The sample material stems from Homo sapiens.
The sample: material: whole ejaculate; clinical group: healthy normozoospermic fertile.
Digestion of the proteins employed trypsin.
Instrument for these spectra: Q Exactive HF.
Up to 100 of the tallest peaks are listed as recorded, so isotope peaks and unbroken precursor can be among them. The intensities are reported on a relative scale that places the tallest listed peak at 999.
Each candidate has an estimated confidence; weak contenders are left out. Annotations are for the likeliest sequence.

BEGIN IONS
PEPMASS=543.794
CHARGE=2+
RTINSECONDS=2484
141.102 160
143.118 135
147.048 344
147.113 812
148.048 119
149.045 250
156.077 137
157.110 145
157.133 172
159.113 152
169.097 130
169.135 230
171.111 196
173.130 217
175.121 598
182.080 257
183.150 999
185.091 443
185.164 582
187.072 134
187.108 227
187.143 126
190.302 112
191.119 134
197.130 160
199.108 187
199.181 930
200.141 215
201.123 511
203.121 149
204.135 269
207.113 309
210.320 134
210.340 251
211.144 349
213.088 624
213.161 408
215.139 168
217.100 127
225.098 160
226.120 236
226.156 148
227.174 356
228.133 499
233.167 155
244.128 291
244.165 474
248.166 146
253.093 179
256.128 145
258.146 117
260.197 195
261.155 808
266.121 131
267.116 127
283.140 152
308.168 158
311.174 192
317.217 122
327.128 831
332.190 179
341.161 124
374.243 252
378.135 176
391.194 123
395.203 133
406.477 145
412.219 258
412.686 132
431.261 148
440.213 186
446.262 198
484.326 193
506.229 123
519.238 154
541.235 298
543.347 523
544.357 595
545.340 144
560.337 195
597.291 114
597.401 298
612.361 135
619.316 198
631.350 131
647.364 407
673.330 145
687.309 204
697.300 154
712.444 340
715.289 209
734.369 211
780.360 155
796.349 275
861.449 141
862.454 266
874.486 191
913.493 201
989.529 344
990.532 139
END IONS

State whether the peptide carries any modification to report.
No, none to report.

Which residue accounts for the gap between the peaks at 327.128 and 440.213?
The spacing of 113.085 matches leucine or isoleucine (L/I), whose residue mass is 113.084.

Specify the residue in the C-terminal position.
Lysine (K).

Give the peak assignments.
- y1 +K, 147.113
- y2 +N, 261.155
- y3 +L, 374.243
- y5 +SV, 560.337
- y6 +S, 647.364
- y8 +NI, 874.486
- y9 +D, 989.529
- b2 +PD, 213.088
- b3 +N, 327.128
- b4 +I, 440.213
- y2-NH3, 244.128
- a2, 185.091
- a4, 412.219
- y9 iso1, 990.532

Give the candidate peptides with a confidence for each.
PDNISSVLNK - 99%